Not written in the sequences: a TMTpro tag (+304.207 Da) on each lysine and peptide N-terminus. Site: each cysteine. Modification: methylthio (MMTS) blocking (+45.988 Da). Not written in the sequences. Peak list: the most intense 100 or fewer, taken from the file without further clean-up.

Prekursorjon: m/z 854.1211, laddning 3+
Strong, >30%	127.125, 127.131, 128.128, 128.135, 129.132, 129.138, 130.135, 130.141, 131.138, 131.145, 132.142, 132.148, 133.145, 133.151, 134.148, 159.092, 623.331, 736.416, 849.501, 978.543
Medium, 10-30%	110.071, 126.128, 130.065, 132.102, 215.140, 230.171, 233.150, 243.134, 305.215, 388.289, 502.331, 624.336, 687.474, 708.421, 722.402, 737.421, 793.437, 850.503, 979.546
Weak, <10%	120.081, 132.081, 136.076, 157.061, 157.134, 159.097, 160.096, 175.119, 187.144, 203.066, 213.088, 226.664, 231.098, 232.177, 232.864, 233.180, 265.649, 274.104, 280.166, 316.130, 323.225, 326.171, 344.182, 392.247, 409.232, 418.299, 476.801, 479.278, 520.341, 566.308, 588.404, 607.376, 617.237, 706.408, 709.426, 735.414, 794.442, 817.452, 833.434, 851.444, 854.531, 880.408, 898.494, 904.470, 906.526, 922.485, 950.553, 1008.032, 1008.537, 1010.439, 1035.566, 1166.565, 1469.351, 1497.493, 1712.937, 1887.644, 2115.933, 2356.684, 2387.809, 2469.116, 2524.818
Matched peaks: y2 = 233.150 | b1 = 392.247 | b2 = 479.278 | b3 = 566.308 | b4 = 623.331 | b5 = 736.416 | b6 = 849.501 | b7 = 978.543 | b13++ = 1008.032 | y2-H2O = 215.140 | y3-H2O = 344.182 | y13-NH3++ = 904.470 | b11-NH3++ = 898.494 | a5 = 708.421 | a7 = 950.553 | internal SD = 203.066 | internal ET-H2O = 213.088 | internal ET = 231.098 | internal LE = 243.134 | internal SDA = 274.104 | internal EW = 316.130 | internal SK-H2O = 502.331 | internal SK = 520.341 | internal SKS = 607.376 | internal KSDA = 706.408 | internal SKSD = 722.402 | imm(W) = 159.092 | tag ion = 305.215 | reporter ion = 126.128 | reporter ion = 127.125 | reporter ion = 127.131 | reporter ion = 128.128 | reporter ion = 128.135 | reporter ion = 129.132 | reporter ion = 129.138 | reporter ion = 130.135 | reporter ion = 130.141 | reporter ion = 131.138 | reporter ion = 131.145 | reporter ion = 132.142 | reporter ion = 132.148 | reporter ion = 133.145 | reporter ion = 133.151 | reporter ion = 134.148 | imm(W) 13C = 160.096 | b4 13C = 624.336 | a5 13C = 709.426 | b5 13C = 737.421 | b6 13C = 850.503 | b7 13C = 979.546 | b13++ 13C = 1008.537
Best hit: SSSGLLEWESKSDALETL
Confidence: near certain
Precursor error: -5.9 ppm
Backbone bonds with an ion: 9 of 17
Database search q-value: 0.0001
Protein match: Heterogeneous nuclear ribonucleoprotein L (HNRNPL, P14866)
Peptide ends: one end was not made by the enzyme
Residues whose order the peaks leave open: W8-D13, A14-E16, T17-L18

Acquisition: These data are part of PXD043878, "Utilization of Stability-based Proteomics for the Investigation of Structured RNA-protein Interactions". Sample species: Homo sapiens. Recorded for this sample: strain: LNCaP; material: nuclear lysate. Digestion was done with trypsin. Fragmentation was carried out by HCD, with Orbitrap Exploris 480 as the instrument.